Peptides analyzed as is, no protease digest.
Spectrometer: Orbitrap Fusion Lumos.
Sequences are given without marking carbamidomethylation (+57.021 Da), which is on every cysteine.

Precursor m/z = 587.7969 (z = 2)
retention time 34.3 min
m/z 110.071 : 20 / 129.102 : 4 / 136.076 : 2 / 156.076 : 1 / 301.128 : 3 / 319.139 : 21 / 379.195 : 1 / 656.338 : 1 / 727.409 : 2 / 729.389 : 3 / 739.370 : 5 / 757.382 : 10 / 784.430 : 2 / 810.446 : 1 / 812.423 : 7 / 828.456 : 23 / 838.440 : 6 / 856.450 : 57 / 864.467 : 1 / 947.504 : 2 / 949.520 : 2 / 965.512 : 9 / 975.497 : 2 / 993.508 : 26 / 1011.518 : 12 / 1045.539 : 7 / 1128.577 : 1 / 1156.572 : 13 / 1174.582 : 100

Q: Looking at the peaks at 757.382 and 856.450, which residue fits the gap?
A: The difference is 99.068, which corresponds to valine (V), residue mass 99.068.

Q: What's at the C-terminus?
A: Y (tyrosine).

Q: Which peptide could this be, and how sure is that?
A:
- ELREQTVHY | 99%

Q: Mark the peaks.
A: 110.071 immonium H | 136.076 immonium Y | 301.128 y2-H2O | 319.139 y2 | 379.195 b6++ | 656.338 b5 | 729.389 a6 | 739.370 b6-H2O | 757.382 b6 | 828.456 a7 | 838.440 b7-H2O | 856.450 b7 | 965.512 a8 | 975.497 b8-H2O | 993.508 b8 | 1045.539 y8 | 1174.582 precursor

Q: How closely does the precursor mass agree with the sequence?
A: Theoretical m/z 587.7962; mass error +1.2 ppm.

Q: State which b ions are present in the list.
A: b5, b6, b7 and b8.